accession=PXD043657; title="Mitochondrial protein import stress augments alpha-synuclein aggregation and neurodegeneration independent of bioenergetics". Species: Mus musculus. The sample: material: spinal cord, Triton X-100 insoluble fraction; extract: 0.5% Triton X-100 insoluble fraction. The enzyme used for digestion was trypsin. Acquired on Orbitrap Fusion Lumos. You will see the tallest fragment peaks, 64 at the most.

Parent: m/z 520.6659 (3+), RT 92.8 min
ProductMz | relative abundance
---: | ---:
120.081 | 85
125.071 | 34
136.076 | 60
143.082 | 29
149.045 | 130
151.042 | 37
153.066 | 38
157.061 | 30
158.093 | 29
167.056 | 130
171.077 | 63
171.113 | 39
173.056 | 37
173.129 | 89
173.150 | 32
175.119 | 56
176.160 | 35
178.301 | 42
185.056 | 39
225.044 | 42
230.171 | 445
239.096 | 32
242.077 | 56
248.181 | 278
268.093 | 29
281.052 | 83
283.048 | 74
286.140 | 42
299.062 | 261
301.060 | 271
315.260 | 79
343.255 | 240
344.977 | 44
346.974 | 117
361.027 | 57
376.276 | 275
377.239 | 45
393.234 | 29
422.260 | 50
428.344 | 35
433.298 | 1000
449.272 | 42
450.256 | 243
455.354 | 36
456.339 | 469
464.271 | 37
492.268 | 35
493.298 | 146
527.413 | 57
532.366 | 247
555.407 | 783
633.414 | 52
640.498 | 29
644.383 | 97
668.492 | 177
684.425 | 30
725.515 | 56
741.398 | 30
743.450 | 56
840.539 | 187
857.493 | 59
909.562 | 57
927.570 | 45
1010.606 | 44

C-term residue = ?
Lysine [K].

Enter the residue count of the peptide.
It has 11 residues.

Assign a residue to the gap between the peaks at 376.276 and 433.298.
The gap comes to 57.022. The residue that fits is glycine (G), residue mass 57.021.

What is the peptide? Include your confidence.
[TMT6plex]-LIVIGDSTVGK[TMT6plex], probability 99%

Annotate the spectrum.
y2 (433.298), b3 (555.407), b2 (456.339), intact tag (230.171), y1 (376.276), y3 (532.366), b1 (343.255), b6 (840.539), b4 (668.492), a1 (315.260), b7-H2O (909.562), a3 (527.413), b5 (725.515), y4 (633.414), b7 (927.570), b8-H2O (1010.606), internal IGD (286.140), internal IG (171.113), internal GD (173.056), a2 (428.344), a4 (640.498)

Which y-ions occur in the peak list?
y1, y2, y3 and y4.

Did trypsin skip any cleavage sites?
No missed sites.

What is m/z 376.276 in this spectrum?
m/z 376.276 is y1: the last residue (K), charge 1+.